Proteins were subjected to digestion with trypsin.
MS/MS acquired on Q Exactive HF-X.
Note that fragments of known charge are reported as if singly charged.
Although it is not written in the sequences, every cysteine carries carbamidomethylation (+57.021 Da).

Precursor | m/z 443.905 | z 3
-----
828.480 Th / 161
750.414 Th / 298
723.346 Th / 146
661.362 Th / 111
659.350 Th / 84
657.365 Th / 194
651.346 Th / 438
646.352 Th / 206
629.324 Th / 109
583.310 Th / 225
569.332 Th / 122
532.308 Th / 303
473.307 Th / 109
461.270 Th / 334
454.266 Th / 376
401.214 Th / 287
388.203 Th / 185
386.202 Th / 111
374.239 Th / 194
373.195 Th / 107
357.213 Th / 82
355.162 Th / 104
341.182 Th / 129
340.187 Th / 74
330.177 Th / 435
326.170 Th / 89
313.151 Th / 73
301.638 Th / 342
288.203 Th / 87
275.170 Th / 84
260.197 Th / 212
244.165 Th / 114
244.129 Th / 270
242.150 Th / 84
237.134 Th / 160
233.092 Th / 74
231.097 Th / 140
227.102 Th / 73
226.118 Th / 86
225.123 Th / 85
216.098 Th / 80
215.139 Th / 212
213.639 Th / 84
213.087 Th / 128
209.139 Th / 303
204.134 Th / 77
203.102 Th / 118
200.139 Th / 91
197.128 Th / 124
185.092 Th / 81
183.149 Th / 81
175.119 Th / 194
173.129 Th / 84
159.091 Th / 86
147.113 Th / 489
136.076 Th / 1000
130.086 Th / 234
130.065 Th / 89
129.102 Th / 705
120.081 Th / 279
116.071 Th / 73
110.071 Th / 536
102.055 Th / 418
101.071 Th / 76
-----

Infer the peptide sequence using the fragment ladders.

The precursor at m/z 443.905 with charge 3+ has a neutral mass of 1328.693 Da.

The y ions, taken from the C-terminus, build up from water plus a proton (19.018):
y1 147.113: +128.095 = K
y2 260.197: +113.084 = L/I
y3 374.239: +114.042 = N
y4 461.270: +87.031 = S
y5 532.308: +71.038 = A
y6 646.352: +114.044 = N
How far from the last y ion to MH+? 683.35 = an unread stretch

The b-ion series, read from the N-terminus, with a start of 1.007 (one proton):
b2 244.129: +243.122 = a gap (could be D + K, or R + S, in either order)
b3 341.182: +97.053 = P
b4 454.266: +113.084 = L/I
b5 583.310: +129.044 = E

Joining the ladders at b 583.310 and y 646.352: 101.05 = T

Together the steps give [243.122]PLETNASNLK, with each open stretch written as its mass. Leu and Ile weigh the same, so both are written L.

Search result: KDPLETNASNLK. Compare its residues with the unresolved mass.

KD accounts for the 243.122 gap (calc. 243.122).
The peptide's calculated mass is 1328.694 Da.

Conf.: secure, 99%
Ion assignments:
| m/z | ion |
|---|---|
| 102.055 | Imm-E |
| 129.102 | y1-H2O |
| 130.086 | y1-NH3 |
| 147.113 | y1 |
| 226.118 | b2-H2O |
| 227.102 | b2-NH3 |
| 244.129 | b2 |
| 260.197 | y2 |
| 326.170 | internal DPL |
| 340.187 | internal PLE |
| 341.182 | b3 |
| 357.213 | y3-NH3 |
| 374.239 | y3 |
| 386.202 | internal ASNL |
| 454.266 | b4 |
| 461.270 | y4 |
| 532.308 | y5 |
| 583.310 | b5 |
| 629.324 | y6-NH3 |
| 646.352 | y6 |